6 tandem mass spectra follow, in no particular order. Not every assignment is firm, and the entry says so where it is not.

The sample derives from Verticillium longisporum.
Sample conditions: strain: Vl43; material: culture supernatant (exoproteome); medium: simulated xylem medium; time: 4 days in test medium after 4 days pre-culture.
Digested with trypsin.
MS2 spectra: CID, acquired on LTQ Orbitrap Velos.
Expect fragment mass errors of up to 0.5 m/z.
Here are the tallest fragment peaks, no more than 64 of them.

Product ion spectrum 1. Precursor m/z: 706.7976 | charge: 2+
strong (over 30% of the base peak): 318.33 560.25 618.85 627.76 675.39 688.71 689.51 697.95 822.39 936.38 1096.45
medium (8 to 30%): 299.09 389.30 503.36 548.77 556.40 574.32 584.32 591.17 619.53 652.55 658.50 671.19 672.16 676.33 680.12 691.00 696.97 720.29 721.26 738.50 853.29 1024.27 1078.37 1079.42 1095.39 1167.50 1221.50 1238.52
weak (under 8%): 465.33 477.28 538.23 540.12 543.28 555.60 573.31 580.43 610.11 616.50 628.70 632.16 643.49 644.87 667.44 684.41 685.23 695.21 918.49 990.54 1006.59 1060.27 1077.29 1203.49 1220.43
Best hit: ASSAC(+57.02)NFDGNAE(+14.02)R
Match probability: 90%
Intensity explained: 63%
Bond coverage: 11 of 12
Precursor neutral mass: 1411.581 Da
Ions assigned: 318.33 = y2 | 389.30 = y3 | 503.36 = y4 | 560.25 = y5 | 675.39 = y6 | 822.39 = y7 | 936.38 = y8 | 1096.45 = y9 | 548.77 = y9++ | 1167.50 = y10 | 584.32 = y10++ | 627.76 = y11++ | 477.28 = b5 | 591.17 = b6 | 853.29 = b8 | 1024.27 = b10 | 1095.39 = b11 | 1238.52 = b12 | 543.28 = y5-NH3 | 918.49 = y8-H2O | 299.09 = b4-H2O | 573.31 = b6-H2O | 720.29 = b7-H2O | 721.26 = b7-NH3 | 1077.29 = b11-H2O | 1078.37 = b11-NH3 | 1220.43 = b12-H2O | 1221.50 = b12-NH3 | 697.95 = precursor-H2O++ | 676.33 = y6 isotope

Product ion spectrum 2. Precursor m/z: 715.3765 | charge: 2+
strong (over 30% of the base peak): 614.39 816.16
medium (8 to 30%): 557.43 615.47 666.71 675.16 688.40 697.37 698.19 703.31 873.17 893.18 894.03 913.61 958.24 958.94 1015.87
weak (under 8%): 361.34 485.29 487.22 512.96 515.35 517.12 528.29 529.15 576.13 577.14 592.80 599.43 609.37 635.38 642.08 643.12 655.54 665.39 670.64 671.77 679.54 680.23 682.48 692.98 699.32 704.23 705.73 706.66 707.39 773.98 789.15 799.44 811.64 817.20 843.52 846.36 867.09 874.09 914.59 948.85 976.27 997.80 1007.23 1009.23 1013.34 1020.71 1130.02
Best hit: (+27.99)-IDFIWLGPVADR
Match probability: 40%
Alternatives: another sequence or form (60%)
Precursor neutral mass: 1428.738 Da
Ions assigned: 361.34 = y3 | 557.43 = y5 | 614.39 = y6 | 913.61 = y8 | 517.12 = b4 | 703.31 = b5 | 816.16 = b6 | 675.16 = a5 | 615.47 = y6 isotope | 704.23 = b5 isotope | 817.20 = b6 isotope | 914.59 = y8 isotope

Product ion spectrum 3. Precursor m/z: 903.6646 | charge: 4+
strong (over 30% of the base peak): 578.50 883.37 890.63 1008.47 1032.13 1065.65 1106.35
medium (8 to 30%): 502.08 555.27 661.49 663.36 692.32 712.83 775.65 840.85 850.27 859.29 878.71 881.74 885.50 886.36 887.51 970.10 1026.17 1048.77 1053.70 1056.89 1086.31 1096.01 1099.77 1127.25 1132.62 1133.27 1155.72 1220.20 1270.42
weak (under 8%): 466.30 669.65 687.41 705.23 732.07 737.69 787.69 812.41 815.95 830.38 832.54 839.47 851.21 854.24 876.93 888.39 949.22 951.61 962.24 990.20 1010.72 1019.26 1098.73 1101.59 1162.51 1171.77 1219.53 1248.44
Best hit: QSTTTADC(+57.02)TAHPAVANM(+15.99)QDIVLDGFTGTTSGHYK
Match probability: 85%
Alternatives: another sequence or form (15%)
Intensity explained: 39%
Bond coverage: 9 of 33
Precursor neutral mass: 3610.629 Da
Ions assigned: 692.32 = y6 | 850.27 = y8 | 578.50 = y11++ | 1270.42 = y12 | 1086.31 = y20++ | 1219.53 = y23++ | 859.29 = y24+++ | 1032.13 = y29+++ | 705.23 = b7 | 502.08 = b5-NH3 | 949.22 = b9-NH3 | 1019.26 = b10-H2O | 1008.47 = y28+++ or b19++ | 1065.65 = b20++ or y30+++ | 1106.35 = b21-H2O++ or b21-NH3++ | 851.21 = y8 isotope

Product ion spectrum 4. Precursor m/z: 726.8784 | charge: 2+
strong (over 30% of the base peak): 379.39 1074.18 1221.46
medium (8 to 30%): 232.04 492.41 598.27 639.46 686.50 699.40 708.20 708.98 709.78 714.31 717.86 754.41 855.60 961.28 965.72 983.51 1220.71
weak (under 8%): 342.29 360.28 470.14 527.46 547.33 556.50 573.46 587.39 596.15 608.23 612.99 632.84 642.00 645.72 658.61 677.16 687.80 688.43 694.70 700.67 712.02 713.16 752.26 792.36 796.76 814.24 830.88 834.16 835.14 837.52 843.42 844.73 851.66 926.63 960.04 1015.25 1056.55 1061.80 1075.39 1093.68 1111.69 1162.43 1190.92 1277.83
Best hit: (+27.99)-SLIQGATDFIFGR
Match probability: 90%
Intensity explained: 52%
Bond coverage: 10 of 12
Precursor neutral mass: 1451.742 Da
Ions assigned: 232.04 = y2 | 379.39 = y3 | 492.41 = y4 | 639.46 = y5 | 754.41 = y6 | 855.60 = y7 | 926.63 = y8 | 983.51 = y9 | 1111.69 = y10 | 556.50 = y10++ | 612.99 = y11++ | 342.29 = b3 | 470.14 = b4 | 527.46 = b5 | 598.27 = b6 | 699.40 = b7 | 814.24 = b8 | 961.28 = b9 | 1221.46 = b11 | 837.52 = y7-H2O | 1093.68 = y10-H2O | 1056.55 = b10-H2O | 717.86 = precursor-H2O++

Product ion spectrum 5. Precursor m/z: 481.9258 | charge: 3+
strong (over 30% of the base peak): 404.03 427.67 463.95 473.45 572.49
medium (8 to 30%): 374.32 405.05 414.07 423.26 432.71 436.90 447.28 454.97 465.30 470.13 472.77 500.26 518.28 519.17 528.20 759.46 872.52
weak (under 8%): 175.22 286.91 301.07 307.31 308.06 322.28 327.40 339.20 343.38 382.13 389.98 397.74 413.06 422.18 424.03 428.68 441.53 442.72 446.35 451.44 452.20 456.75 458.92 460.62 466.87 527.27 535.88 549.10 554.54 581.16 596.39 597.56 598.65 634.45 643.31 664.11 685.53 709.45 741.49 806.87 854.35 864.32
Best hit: ASC(+57.02)AGAPGSLVVNLK
Match probability: 99%
Intensity explained: 42%
Bond coverage: 7 of 14
Precursor neutral mass: 1442.756 Da
Ions assigned: 374.32 = y3 | 473.45 = y4 | 572.49 = y5 | 685.53 = y6 | 463.95 = y9++ | 528.20 = y11++ | 447.28 = b5 | 518.28 = b6 | 759.46 = b9 | 872.52 = b10 | 436.90 = b10++ | 535.88 = b12++ | 454.97 = y9-H2O++ | 500.26 = b6-H2O | 427.67 = b10-H2O++

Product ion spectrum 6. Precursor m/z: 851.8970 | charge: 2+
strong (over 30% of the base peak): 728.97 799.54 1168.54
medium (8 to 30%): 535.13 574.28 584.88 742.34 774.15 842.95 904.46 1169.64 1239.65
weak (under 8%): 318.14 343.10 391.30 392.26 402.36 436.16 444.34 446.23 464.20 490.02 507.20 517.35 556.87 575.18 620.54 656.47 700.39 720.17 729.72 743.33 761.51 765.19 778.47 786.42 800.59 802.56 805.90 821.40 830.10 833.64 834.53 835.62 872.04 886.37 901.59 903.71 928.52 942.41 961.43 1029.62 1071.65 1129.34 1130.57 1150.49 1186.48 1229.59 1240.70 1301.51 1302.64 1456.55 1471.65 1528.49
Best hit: FVGC(+57.02)APEE(+14.02)GPAGDGLGR
Match probability: 80%
Alternatives: FVGC(+57.02)APE(+14.02)EGPAGDGLGR (10%)
The doubt is over which residue is modified.
Precursor neutral mass: 1701.779 Da
Ions assigned (top candidate): 402.36 = y4 | 574.28 = y6 | 742.34 = y8 | 799.54 = y9 | 942.41 = y10 | 1071.65 = y11 | 1168.54 = y12 | 584.88 = y12++ | 1239.65 = y13 | 700.39 = y14++ | 1456.55 = y15 | 728.97 = y15++ | 778.47 = y16++ | 464.20 = b4 | 535.13 = b5 | 761.51 = b7 | 904.46 = b8 | 961.43 = b9 | 1129.34 = b11 | 1186.48 = b12 | 1301.51 = b13 | 1471.65 = b15 | 1528.49 = b16 | 1150.49 = y12-H2O | 446.23 = b4-H2O | 886.37 = b8-H2O | 436.16 = a4 | 507.20 = a5 | 842.95 = precursor-H2O++ | 575.18 = y6 isotope | 800.59 = y9 isotope | 1169.64 = y12 isotope | 1240.70 = y13 isotope | 1302.64 = b13 isotope